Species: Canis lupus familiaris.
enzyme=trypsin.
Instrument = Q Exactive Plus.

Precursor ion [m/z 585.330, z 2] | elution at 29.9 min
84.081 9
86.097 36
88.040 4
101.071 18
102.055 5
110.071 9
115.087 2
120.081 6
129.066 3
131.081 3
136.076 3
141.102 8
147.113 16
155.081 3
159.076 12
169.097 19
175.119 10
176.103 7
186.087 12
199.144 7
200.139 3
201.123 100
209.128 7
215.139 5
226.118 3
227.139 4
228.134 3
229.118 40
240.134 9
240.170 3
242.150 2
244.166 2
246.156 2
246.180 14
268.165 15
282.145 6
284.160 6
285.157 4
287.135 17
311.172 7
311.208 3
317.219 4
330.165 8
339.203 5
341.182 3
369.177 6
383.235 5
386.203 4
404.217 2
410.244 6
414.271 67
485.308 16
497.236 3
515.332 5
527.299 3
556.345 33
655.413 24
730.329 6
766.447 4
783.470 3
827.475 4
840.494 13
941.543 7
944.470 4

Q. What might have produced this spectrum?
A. DLTGQVAAPAVK (confident)

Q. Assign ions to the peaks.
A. a2 (201.123), y4 (414.271), b2 (229.118), immonium L/I (86.097), y6 (556.345), y7 (655.413), AP internal (169.097), immonium Q (101.071), TGQ internal (287.135), y1 (147.113), y5 (485.308), PAV internal (268.165), y2 (246.180), y9 (840.494), GQ internal (186.087), TG internal (159.076), immonium K-NH3 (84.081), AAP internal (240.134), b3 (330.165), AP-CO internal (141.102), AAPA internal (311.172), y10 (941.543), b4-H2O (369.177), VAAP internal (339.203), LT internal (215.139), TGQV internal (386.203), y8-NH3 (766.447), GQV internal (285.157), y3 (317.219), a1 (88.040), QV internal (228.134), y8 (783.470), TG-CO internal (131.081), QV-CO internal (200.139), b5-H2O (497.236), VAA internal (242.150)

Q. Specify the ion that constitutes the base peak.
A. The peak at m/z 201.123 is a2: the first 2 residues (DL), charge 1+, minus CO.

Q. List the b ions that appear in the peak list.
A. b2 and b3.

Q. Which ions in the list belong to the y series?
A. y1, y2, y3, y4, y5, y6, y7, y8, y9 and y10.